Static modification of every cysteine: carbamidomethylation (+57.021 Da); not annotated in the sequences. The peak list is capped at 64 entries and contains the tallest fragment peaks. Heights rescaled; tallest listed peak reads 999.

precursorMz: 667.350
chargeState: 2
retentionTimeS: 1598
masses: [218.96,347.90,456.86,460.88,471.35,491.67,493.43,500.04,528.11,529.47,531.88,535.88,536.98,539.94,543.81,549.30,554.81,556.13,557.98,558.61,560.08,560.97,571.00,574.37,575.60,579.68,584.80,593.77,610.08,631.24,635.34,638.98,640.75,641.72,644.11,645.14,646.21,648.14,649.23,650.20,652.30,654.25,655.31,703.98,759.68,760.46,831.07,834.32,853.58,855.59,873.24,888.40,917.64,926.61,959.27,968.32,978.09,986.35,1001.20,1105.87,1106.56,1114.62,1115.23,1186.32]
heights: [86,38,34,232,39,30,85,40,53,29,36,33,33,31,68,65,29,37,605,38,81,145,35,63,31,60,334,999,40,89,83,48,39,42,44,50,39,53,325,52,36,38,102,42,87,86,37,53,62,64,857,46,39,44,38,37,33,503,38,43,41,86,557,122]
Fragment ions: y2 at 218.96, y3 at 347.90, y4 at 460.88, b9++ at 493.43, b5-H2O at 539.94, y5-H2O at 556.13, b5 at 557.98, b11++ at 593.77, a6 at 631.24, b8 at 873.24, b9-H2O at 968.32, b9 at 986.35, b10 at 1115.23, b11 at 1186.32
Putative IDs:
- NLKDSTTILEAE | 0.99
Mods: none; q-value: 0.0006; Source protein: DeoR family transcriptional regulator (C8U37_1323, A0A2T5I8A5); Protein's organism: Trichococcus patagoniensis; Stretches of unproven order: N1-S5, T6-I8

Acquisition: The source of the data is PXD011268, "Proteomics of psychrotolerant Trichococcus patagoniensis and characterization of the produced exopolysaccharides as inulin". The analysed material came from Trichococcus patagoniensis. Experimental condition: strain: DSM 18806T; material: cells; treatment: growth at 30 °C; extract: French press lysate, in-gel tryptic digest; fraction: gel slice c. Digestion was done with trypsin. Spectra were recorded on LTQ Orbitrap using CID fragmentation. Fragment tolerance: 0.5 m/z.